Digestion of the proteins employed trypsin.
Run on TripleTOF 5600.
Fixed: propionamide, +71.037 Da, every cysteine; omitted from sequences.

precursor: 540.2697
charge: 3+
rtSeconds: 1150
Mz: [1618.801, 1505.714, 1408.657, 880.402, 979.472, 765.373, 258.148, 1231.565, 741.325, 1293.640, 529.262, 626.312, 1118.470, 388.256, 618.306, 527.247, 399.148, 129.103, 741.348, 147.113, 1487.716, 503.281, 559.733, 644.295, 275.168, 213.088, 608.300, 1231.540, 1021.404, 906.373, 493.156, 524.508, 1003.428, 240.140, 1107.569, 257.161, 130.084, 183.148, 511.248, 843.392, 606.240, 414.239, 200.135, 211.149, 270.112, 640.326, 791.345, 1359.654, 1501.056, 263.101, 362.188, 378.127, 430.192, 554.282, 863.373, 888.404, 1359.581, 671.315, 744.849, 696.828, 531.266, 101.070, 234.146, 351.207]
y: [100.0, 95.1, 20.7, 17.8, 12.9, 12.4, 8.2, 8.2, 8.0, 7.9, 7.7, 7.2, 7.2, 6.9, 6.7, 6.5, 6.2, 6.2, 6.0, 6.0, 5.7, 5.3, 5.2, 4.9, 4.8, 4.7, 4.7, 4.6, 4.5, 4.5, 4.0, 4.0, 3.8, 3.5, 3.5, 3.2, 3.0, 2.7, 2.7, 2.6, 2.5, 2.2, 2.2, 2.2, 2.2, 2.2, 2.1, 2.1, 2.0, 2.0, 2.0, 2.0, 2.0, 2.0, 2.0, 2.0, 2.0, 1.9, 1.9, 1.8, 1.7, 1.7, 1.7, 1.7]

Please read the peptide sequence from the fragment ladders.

Given a precursor m/z of 540.2697 and a charge of 3+, the neutral mass equals 1617.787 Da.

y ions, from the C-terminus, starting at water plus a proton (19.018):
y1 147.113: +128.095 = K
y2 275.168: +128.055 = Q
y3 388.256: +113.088 = L/I
y4 503.281: +115.025 = D
y5 618.306: +115.025 = D
y6 765.373: +147.067 = F
y7 880.402: +115.029 = D
y8 979.472: +99.070 = V
y9 1107.569: +128.097 = K
y(n) 1293.640: +186.071 = a gap that may be W, or A + D, or E + G (this step gives no order)
y(n) 1408.657: +115.017 = D
y(n) 1505.714: +97.057 = P
Taking the last y ion from MH+ leaves 113.08 = L/I

In the b series, reading runs from the N-terminus and begins at a proton (1.007):
b(n) 640.326: +639.319 = a gap (residues unknown)
b(n) 1231.540: +591.214 = a gap (residues unknown)
Mass difference, last b ion to MH+ minus H2O: 369.24 = a gap (residues unknown)

The steps fix LPD{186.071}KVDFDDLQK, where a mass stands for residues that they leave open. L stands for leucine or isoleucine, which have the same mass.

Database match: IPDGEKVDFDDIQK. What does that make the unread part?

186.071 = GE (calculated 186.064)
Peptide mass: 1617.789 Da (calculated).

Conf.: 99%
Marked peaks: {"y1": 147.11, "y2": 275.17, "y3": 388.26, "y4": 503.28, "y5": 618.31, "y6": 765.37, "y7": 880.40, "y8": 979.47, "y9": 1107.57, "y9++": 554.28, "y11": 1293.64, "y12": 1408.66, "y13": 1505.71, "b6": 640.33, "b11": 1231.54, "y1-H2O": 129.10, "y1-NH3": 130.08, "y2-H2O": 257.16, "y2-NH3": 258.15, "y7-NH3": 863.37, "y13-H2O": 1487.72, "y13-NH3++": 744.85, "a2": 183.15, "precursor": 1618.80, "int(PD)": 213.09, "int(DF)": 263.10, "int(DFD)": 378.13, "int(PDGE)": 399.15, "int(DGEK)": 430.19, "int(DFDD)": 493.16, "int(PDGEK)": 527.25, "int(PDGEKV)": 626.31, "Imm-Q": 101.07}